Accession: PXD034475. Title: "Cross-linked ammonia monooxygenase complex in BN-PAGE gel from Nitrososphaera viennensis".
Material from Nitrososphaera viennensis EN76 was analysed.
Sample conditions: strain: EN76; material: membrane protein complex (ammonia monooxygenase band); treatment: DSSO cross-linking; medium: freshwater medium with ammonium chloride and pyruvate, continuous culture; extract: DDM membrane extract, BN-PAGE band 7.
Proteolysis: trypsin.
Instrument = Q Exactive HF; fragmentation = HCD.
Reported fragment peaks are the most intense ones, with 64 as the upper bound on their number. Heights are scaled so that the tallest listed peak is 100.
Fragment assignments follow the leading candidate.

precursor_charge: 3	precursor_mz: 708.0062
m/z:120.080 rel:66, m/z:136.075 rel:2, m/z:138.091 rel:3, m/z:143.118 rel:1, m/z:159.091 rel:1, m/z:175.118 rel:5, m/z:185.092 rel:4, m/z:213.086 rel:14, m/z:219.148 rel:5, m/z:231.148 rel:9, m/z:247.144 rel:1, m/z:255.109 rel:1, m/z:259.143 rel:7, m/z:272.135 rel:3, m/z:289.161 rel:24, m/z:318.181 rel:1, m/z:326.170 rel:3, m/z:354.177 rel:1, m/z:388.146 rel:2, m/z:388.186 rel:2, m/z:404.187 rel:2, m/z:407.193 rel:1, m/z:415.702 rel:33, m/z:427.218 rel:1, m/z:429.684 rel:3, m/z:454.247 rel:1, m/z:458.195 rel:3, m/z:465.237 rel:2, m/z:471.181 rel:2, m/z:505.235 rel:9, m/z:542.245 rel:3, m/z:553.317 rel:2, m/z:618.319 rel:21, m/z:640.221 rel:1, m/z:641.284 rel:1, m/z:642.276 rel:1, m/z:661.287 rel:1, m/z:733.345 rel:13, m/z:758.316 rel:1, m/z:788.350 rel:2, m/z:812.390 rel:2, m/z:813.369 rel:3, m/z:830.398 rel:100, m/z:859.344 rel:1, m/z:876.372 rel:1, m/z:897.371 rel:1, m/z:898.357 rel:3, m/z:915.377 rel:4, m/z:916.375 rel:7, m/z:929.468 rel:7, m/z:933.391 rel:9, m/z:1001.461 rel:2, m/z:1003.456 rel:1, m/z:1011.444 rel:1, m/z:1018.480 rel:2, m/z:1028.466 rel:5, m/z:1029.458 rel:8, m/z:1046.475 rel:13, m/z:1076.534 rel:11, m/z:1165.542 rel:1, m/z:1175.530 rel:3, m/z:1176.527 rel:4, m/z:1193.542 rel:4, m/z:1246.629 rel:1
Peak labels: none
Best hit: not identified
Observed mass: 2120.997 Da